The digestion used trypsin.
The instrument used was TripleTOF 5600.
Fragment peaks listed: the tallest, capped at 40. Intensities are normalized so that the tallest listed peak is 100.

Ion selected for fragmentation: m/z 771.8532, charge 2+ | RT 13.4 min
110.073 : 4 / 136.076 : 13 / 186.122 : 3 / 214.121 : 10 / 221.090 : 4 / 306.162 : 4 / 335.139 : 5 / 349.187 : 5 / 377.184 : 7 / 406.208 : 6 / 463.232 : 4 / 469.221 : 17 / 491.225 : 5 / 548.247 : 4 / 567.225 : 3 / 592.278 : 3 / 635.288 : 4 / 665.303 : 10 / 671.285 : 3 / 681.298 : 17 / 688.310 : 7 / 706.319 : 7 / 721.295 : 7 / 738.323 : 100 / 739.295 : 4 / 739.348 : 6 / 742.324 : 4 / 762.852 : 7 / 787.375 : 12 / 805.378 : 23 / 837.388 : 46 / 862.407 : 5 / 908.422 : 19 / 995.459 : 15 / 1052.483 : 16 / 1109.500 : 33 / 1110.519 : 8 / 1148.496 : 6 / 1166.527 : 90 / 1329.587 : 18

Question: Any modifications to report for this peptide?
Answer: No modifications to list.

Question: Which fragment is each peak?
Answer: y_2 +MR at 306.162, y_3 +Y at 469.221, y_5 +PD at 681.298, y_6 +G at 738.323, y_7 +V at 837.388, y_8 +A at 908.422, y_9 +S at 995.459, y_10 +G at 1052.483, y_11 +G at 1109.500, y_12 +G at 1166.527, y_13 +Y at 1329.587, y_13^2+ at 665.303, b_3 +GGV at 214.121, b_4 +Y at 377.184, b_6 +GG at 491.225, b_7 +G at 548.247, b_8 +S at 635.288, b_9 +A at 706.319, b_10 +V at 805.378, b_11 +G at 862.407, y_4-NH3 at 567.225, y_6-NH3 at 721.295, y_12-H2O at 1148.496, b_9-H2O at 688.310, b_10-H2O at 787.375, a_3 at 186.122, a_4 at 349.187, a_6 at 463.232, parent-H2O^2+ at 762.852, internal YG at 221.090, imm(Y) at 136.076

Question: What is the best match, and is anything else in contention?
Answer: GGVYGGGSAVGPDYMR
Assignment confidence: 99%

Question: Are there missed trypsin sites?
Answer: None.

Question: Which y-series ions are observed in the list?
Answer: y2, y3, y5, y6, y7, y8, y9, y10, y11, y12 and y13.

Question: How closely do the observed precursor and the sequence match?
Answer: Calculation gives m/z 771.8539, hence an error of -0.9 ppm.